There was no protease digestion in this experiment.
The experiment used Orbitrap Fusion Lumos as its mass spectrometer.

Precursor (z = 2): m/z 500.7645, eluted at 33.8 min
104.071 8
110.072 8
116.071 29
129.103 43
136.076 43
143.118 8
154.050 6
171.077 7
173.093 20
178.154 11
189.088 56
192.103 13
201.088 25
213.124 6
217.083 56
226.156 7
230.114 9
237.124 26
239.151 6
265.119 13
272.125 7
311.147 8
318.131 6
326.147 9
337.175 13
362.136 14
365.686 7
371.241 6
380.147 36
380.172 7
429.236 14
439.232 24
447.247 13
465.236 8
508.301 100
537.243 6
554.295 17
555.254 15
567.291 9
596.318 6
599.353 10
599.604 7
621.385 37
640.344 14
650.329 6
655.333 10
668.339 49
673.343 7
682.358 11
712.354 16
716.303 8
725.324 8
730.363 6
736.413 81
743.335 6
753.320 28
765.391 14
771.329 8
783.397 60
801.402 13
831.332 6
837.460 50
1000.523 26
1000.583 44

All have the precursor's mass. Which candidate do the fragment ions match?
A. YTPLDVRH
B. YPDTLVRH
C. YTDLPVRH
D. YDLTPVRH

C, YTDLPVRH.

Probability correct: 0.98
Peak annotations:
110.072 immonium H
136.076 immonium Y
237.124 a2
265.119 b2
362.136 b3-H2O
380.147 b3
508.301 y4
621.385 y5
736.413 y6
837.460 y7
1000.523 precursor